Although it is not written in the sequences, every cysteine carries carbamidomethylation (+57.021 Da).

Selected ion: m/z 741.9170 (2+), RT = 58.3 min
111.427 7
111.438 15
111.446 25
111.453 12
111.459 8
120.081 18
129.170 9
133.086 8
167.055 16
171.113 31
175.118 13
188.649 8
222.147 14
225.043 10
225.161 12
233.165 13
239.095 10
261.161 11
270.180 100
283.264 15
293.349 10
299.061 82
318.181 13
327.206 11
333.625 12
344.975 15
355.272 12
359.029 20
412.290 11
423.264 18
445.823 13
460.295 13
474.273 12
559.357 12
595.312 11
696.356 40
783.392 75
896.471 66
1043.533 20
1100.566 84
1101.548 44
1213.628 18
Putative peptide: LGVLGFLSTGDQAAK(+6) [0.99]
Cleavages seen: 9 of 14
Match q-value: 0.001
Residues the ladder does not order: L1-G2, G10-D11, Q12-K15
Fragment ions:
111.427 7 none
111.438 15 none
111.446 25 none
111.453 12 none
111.459 8 none
120.081 18 imm F
129.170 9 none
133.086 8 none
167.055 16 none
171.113 31 b2+
175.118 13 none
188.649 8 none
222.147 14 none
225.043 10 none
225.161 12 none
233.165 13 int. FL-CO
239.095 10 none
261.161 11 int. FL
270.180 100 b3+
283.264 15 none
293.349 10 none
299.061 82 none
318.181 13 int. LGF
327.206 11 none
333.625 12 none
344.975 15 none
355.272 12 none
359.029 20 none
412.290 11 none
423.264 18 y4+
445.823 13 none
460.295 13 none
474.273 12 none
559.357 12 none
595.312 11 y6+
696.356 40 y7+
783.392 75 y8+
896.471 66 y9+
1043.533 20 y10+
1100.566 84 y11+
1101.548 44 none
1213.628 18 y12+

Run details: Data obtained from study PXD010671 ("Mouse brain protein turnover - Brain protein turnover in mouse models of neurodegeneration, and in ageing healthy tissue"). The sample derives from Mus musculus. The sample: medium: heavy lysine (13C6-lysine) diet. Enzyme: trypsin. Acquisition details: instrument Q Exactive, fragmentation HCD.